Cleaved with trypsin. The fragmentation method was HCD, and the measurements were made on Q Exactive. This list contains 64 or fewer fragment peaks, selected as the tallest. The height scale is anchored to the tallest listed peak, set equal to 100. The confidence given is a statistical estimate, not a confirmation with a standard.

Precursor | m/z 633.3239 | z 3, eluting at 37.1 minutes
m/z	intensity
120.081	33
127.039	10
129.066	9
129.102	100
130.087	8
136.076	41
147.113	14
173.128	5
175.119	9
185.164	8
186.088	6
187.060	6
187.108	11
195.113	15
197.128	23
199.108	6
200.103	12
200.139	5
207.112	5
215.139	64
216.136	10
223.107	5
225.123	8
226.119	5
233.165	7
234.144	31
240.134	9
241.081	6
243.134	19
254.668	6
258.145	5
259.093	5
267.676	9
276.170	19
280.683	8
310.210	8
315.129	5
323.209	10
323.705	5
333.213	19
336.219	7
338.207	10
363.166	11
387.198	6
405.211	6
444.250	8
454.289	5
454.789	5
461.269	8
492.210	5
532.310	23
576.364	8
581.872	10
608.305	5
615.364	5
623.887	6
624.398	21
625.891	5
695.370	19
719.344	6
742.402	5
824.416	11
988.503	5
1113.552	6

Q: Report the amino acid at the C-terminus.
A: That is lysine (K).

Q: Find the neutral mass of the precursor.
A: 1896.950 Da; that is (m/z − 1.00728) times 3.

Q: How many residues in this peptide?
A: Its length is 16 residues.

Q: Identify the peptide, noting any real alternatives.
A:
1. ELIFKEEGQEYAQVSK | 99%

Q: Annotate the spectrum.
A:
F immonium 120.081
y(1)-H2O 129.102
y(1)-NH3 130.087
Y immonium 136.076
y(1) 147.113
GQ internal 186.088
VS internal 187.108
AQ internal 200.103
a(2) 215.139
y(2)-H2O 216.136
b(2)-H2O 225.123
y(2) 234.144
EE-H2O internal 241.081
b(2) 243.134
y(5)-NH3++ 258.145
EE internal 259.093
FK internal 276.170
EGQ internal 315.129
y(3) 333.213
b(3)-H2O 338.207
YAQ internal 363.166
FKE internal 405.211
y(4) 461.269
QEYA internal 492.210
y(5) 532.310
y(6) 695.370
b(12)++ 719.344
y(7) 824.416

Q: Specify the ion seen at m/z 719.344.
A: Ion: b(12)++. m/z: 719.344. Corresponds to the first 12 residues (ELIFKEEGQEYA), charge 2+.